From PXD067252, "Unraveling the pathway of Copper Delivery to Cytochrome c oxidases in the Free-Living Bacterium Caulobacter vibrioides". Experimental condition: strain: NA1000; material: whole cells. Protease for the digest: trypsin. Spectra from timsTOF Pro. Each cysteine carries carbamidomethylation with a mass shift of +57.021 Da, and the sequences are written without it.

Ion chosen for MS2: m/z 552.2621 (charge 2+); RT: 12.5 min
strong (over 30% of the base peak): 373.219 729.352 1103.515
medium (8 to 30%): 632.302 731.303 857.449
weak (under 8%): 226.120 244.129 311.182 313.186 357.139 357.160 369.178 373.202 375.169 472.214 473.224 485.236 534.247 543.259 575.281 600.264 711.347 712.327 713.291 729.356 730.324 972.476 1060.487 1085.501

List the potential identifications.
MDKPGSDPTR (99%)

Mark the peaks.
- 373.22: y3 +PTR
- 575.28: y5 +SD
- 632.30: y6 +G
- 729.35: y7 +P
- 857.45: y8 +K
- 972.48: y9 +D
- 375.17: b3 +MDK
- 731.30: b7
- 711.35: y7-H2O
- 712.33: y7-NH3
- 357.16: b3-H2O
- 713.29: b7-H2O
- 543.26: parent-H2O++
- 1103.52: parent
- 244.13: DK internal
- 357.14: PGSD internal

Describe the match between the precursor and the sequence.
Taking 552.2611 as the calculated m/z, the error equals +1.8 ppm.

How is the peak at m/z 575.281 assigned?
m/z: 575.281 | Ion: y5 | Description: the last 5 residues (SDPTR), charge 1+

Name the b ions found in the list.
b3 and b7.